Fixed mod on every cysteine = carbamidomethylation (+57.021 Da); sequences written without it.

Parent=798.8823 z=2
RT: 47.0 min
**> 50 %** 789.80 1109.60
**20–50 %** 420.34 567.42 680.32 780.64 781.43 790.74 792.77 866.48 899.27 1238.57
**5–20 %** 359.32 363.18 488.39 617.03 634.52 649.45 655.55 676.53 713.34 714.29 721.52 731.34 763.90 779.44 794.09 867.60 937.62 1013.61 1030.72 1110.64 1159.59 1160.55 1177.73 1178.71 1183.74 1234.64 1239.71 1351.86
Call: NMLEGDASVLFGSEK
Estimated confidence: secure
Also possible: -
Mods: none
Error: -0.0 ppm
Intensity explained: 72%
Cleavages seen: 10 of 14
Residues whose order the peaks leave open: N1-M2, G5-D6, S13-K15
Explained peaks: 359.32: b3, 363.18: y3, 420.34: y4, 488.39: b4, 567.42: y5, 676.53: y13++, 680.32: y6, 713.34: b7-H2O, 714.29: b7-NH3, 731.34: b7, 779.44: y7, 789.80: precursor-H2O++, 866.48: y8, 867.60: y8 13C, 937.62: y9, 1013.61: b10-NH3, 1030.72: b10, 1109.60: y11, 1110.64: y11 13C, 1159.59: b11-H2O, 1177.73: b11, 1178.71: b11 13C, 1234.64: b12, 1238.57: y12, 1239.71: y12 13C, 1351.86: y13

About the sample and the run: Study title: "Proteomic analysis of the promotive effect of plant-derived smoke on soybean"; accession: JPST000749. Sample conditions: organism: Glycine max (soybean). Protease: trypsin. Instrument of acquisition: LTQ Orbitrap. Fragment m/z values are accurate only to about 0.5.